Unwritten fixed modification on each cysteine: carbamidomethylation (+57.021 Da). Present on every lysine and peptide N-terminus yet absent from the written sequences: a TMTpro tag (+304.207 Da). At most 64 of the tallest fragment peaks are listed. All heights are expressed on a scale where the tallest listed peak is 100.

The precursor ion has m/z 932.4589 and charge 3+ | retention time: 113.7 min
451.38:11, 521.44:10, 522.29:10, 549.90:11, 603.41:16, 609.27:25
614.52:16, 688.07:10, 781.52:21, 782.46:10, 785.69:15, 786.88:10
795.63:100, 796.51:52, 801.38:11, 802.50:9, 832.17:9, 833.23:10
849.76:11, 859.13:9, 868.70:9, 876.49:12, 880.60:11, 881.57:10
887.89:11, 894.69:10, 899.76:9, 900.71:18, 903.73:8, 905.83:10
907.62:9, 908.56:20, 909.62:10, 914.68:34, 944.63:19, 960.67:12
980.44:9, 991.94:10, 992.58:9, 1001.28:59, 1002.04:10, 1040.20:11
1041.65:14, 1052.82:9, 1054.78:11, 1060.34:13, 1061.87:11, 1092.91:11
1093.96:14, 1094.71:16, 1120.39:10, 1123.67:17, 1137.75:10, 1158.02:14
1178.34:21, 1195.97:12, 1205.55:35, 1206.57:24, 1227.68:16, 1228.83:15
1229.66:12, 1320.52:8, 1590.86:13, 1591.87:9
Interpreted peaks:
795.63 → b11(2+) or y6
1001.28 → b15(2+)
1205.55 → y10
609.27 → y5
1206.57 → y10 13C
781.52 → b4
908.56 → y7
944.63 → b14(2+)
603.41 → y10(2+)
1227.68 → b8
1228.83 → b8 13C
1041.65 → b6
1590.86 → b11
849.76 → y14(2+)
521.44 → b2-H2O or b6(2+)
1137.75 → b17(2+)
909.62 → y7 13C
522.29 → y4
782.46 → b4 13C
1591.87 → b11 13C
Leading candidate: FSEIFLGEFDTPEAIWSSEMR
Match probability: 0.90
Elemental formula: C122[13C]7H188N26[15N]2O39S
Calculated monoisotopic mass: 2794.3485 Da
Precursor mass error: +2.3 ppm
Matched intensity: 44%
Bond coverage: 9 of 20
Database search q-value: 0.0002
Measured neutral mass: 2794.355 Da
Order not shown by the fragments: F1-I4, F5-L6, F9-T11, P12-A14, S18-R21

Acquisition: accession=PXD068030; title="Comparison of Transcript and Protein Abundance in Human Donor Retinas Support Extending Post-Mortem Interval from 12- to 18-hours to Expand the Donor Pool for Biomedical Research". Sample: Homo sapiens. Sample conditions: material: retina (macular punch inferior to fovea); mixed in multiplex: post-mortem interval 12 h and 18 h, 7 donors; fraction: high pH fraction 29% acetonitrile. Proteolysis was carried out with trypsin. The instrument in this experiment was Orbitrap Eclipse; ions were fragmented by CID. The fragment scans are low resolution (about ±0.5 m/z).